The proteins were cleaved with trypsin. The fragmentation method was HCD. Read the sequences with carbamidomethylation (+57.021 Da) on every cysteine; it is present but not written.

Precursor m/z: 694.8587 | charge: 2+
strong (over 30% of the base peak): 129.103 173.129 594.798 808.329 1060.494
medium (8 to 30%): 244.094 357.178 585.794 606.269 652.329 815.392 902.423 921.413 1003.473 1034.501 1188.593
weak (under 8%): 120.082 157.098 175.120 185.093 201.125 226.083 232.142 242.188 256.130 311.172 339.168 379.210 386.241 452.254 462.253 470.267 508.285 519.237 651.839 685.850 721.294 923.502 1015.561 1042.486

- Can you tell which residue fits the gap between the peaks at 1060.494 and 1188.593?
  The match is lysine (K): gap 128.099, residue mass 128.095.

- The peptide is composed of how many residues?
  Length: 12 residues.

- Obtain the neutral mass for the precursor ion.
  The m/z less the proton mass (1.00728), all multiplied by 2, is 1387.703 Da.

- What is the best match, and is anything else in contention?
    SLKGTSYCLFGR | secure

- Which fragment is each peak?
  1060.494 y9; 594.798 y10 2+; 173.129 a2; 902.423 y7; 1188.593 y10; 1003.473 y8; 652.329 y5; 815.392 y6; 585.794 y10-H2O 2+; 685.850 parent-H2O 2+; 386.241 b4; 201.125 b2; 120.082 imm(F); 379.210 y3; 470.267 b5-NH3; 1042.486 y9-H2O; 175.120 y1; 232.142 y2; 242.188 internal LK
Probable co-eluting peptide: ENLLLSDSPSCR/2 at m/z 695.84, with 244.094 b2; 357.178 b3; 519.237 y4; 606.269 y5; 721.294 y6; 808.329 y7; 921.413 y8; 1034.501 y9